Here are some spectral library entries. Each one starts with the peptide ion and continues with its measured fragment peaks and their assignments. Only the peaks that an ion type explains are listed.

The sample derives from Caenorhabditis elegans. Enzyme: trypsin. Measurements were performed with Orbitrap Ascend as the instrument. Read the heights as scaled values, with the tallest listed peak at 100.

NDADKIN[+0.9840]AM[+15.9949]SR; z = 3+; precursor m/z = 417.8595
x=87.055 y=17 [a1]; x=88.039 y=13 [immonium D]; x=158.092 y=22 [y1-NH3];
x=159.076 y=19 [DA-CO internal]; x=175.119 y=65 [y1]; x=187.071 y=8 [DA internal];
x=202.082 y=16 [a2]; x=208.616 y=5 [y4-CH4SO 2+]; x=213.051 y=7 [b2-NH3];
x=230.077 y=25 [b2]; x=240.615 y=8 [y4 2+]; x=244.128 y=17 [DK internal];
x=262.151 y=25 [y2]; x=298.127 y=8 [y5 2+]; x=315.167 y=6 [ADK internal];
x=345.188 y=17 [y3-CH4SO]; x=354.671 y=6 [y6 2+]; x=357.213 y=10 [DKI internal];
x=409.186 y=38 [y3]; x=416.225 y=35 [y4-CH4SO]; x=428.250 y=10 [ADKI internal];
x=467.227 y=6 [y8-H2O 2+]; x=472.240 y=6 [DKIN[+0.9840] internal]; x=476.232 y=34 [y8 2+];
x=479.750 y=8 [y9-CH4SO 2+]; x=480.223 y=57 [y4]; x=511.751 y=42 [y9 2+];
x=531.252 y=41 [y5-CH4SO]; x=537.266 y=7 [y10-CH4SO 2+]; x=569.264 y=25 [y10 2+];
x=595.250 y=100 [y5]; x=644.336 y=23 [y6-CH4SO]; x=708.334 y=45 [y6]
How sure: very strong

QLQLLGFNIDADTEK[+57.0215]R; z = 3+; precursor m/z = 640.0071
x=120.081 y=28 [immonium F]; x=175.119 y=20 [y1]; x=201.123 y=12 [ID-CO internal];
x=214.155 y=27 [a2]; x=224.139 y=11 [b2-H2O]; x=225.123 y=11 [b2-NH3];
x=229.118 y=9 [ID internal]; x=242.150 y=15 [b2]; x=353.182 y=63 [y5 2+];
x=360.235 y=14 [y2]; x=370.209 y=12 [b3]; x=466.264 y=20 [b4-NH3];
x=472.250 y=12 [y3-NH3]; x=559.776 y=15 [y9 2+]; x=590.327 y=16 [y4];
x=633.308 y=14 [y10 2+]; x=634.002 y=71 [precursor-H2O 3+]; x=661.820 y=100 [y11 2+];
x=705.351 y=15 [y5]; x=718.363 y=60 [y12 2+]; x=774.904 y=37 [y13 2+];
x=776.390 y=21 [y6]; x=830.424 y=19 [y14-NH3 2+]; x=838.934 y=29 [y14 2+];
x=891.415 y=57 [y7]; x=1004.498 y=16 [y8]; x=1118.544 y=15 [y9];
x=1322.630 y=10 [y11]
How sure: strong